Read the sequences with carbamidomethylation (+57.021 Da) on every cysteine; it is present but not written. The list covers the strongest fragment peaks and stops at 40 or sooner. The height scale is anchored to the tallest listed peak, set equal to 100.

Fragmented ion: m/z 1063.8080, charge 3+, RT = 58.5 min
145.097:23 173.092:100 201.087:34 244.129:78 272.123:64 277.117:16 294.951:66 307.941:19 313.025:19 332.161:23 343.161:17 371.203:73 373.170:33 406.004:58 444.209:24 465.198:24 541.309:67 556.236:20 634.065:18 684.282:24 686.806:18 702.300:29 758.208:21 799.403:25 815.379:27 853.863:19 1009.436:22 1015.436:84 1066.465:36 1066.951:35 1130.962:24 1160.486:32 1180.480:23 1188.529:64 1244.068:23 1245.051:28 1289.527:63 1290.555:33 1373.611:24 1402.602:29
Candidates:
1. TAAEAEEILENTNGDDLIEDDEMEGISHK with an M+1 precursor (confidence 0.90)
Mods: none; Bonds covered: 13 of 28; Species: Homo sapiens; Residues whose order the peaks leave open: T1-A2, L9-E10, T12-L17, D20-E24, G25-I26, S27-K29
Fragment assignments: 145.097 [a2] | 173.092 [b2] | 201.087 [internal AE] | 244.129 [b3] | 272.123 [internal AAE] | 343.161 [internal AAEA] | 371.203 [y3] | 373.170 [b4] | 444.209 [b5] | 541.309 [y5] | 684.282 [b7-H2O] | 702.300 [b7] | 815.379 [b8] | 1009.436 [y18++] | 1066.465 [y19++] | 1160.486 [y10] | 1244.068 [y22++] | 1289.527 [y11] | 1402.602 [y12]

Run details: This sample is of Homo sapiens origin. The proteins underwent trypsin digestion. Fragment ions were generated by HCD.